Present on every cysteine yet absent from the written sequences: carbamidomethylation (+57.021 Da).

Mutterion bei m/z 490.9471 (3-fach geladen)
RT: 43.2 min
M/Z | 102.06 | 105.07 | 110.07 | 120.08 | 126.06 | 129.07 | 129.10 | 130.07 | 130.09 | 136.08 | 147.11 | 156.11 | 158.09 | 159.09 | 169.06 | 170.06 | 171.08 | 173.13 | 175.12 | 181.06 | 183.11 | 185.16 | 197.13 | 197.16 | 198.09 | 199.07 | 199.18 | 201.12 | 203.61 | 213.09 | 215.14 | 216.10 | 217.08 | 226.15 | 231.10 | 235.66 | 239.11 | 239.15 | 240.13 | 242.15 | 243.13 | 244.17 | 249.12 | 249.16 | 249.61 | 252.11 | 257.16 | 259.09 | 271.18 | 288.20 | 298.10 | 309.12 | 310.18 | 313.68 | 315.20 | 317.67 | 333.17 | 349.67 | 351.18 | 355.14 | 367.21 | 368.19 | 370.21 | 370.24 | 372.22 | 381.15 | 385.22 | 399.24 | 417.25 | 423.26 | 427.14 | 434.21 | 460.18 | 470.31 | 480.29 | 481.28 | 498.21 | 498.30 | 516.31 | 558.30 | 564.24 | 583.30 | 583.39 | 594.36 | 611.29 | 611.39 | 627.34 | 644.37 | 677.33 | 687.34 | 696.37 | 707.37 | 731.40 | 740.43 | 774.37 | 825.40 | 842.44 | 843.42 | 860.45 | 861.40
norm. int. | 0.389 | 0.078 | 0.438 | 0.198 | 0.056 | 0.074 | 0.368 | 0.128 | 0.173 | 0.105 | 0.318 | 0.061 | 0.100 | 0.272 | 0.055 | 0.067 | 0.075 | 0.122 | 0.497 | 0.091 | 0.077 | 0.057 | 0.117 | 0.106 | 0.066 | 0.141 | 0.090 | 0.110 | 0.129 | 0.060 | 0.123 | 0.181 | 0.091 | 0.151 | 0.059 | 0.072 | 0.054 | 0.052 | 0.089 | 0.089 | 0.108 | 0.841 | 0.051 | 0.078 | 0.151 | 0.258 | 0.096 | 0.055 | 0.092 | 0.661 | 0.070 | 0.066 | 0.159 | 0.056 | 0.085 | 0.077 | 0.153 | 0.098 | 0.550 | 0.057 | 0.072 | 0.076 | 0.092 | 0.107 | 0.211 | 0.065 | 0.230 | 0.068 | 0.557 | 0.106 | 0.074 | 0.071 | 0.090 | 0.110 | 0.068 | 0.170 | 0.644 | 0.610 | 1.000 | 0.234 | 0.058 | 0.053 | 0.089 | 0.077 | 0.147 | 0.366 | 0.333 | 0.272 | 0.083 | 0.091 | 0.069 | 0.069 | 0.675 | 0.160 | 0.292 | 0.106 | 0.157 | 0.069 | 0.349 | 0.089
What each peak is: 175.12 (y1 +R); 288.20 (y2 +L); 417.25 (y3 +E); 516.31 (y4 +V); 644.37 (y5 +Q); 731.40 (y6 +S); 860.45 (y7 +E); 257.16 (b2 +KQ); 385.22 (b3 +Q); 498.30 (b4 +I); 611.39 (b5 +L); 740.43 (b6 +E); 158.09 (y1-17); 271.18 (y2-17); 399.24 (y3-18); 627.34 (y5-17); 313.68 (y5-18^2); 842.44 (y7-18); 843.42 (y7-17); 239.15 (b2-18); 240.13 (b2-17); 120.08 (b2-18^2); 367.21 (b3-18); 368.19 (b3-17); 480.29 (b4-18); 481.28 (b4-17); 594.36 (b5-17); 470.31 (a4); 583.39 (a5); 198.09 (int SQ-18); 199.07 (int ES-18); 215.14 (int LE-28); 216.10 (int SQ); 217.08 (int ES); 242.15 (int QI); 243.13 (int LE); 370.21 (int QQI); 102.06 (imm(E))
Peptide call: KQQILESQVELR
Confidence: 99%
Modified residues: none; Calculated monoisotopic mass: 1469.8202 Da; Error: -0.5 ppm; Organism: Dicentrarchus labrax; Neutral mass: 1469.819 Da; Residues the ladder does not order: K1-Q2
Probable co-eluting peptide: HNVM(ox)ISSEWGAPK (3+), giving 147.11 (y1); 244.17 (y2); 252.11 (b2); 315.20 (y3); 351.18 (b3); 372.22 (y4); 498.21 (b4); 558.30 (y5); 611.29 (b5); 687.34 (y6); 774.37 (y7)

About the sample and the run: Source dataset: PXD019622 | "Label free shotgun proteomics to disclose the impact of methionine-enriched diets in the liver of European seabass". The origin of the sample is Dicentrarchus labrax. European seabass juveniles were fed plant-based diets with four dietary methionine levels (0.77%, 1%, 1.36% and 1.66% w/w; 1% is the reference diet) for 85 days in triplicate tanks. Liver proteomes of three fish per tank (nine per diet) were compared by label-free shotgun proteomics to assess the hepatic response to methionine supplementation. Experimental condition: material: liver; time: 85 days of feeding. Protein digestion was performed with trypsin. The instrument was Q Exactive.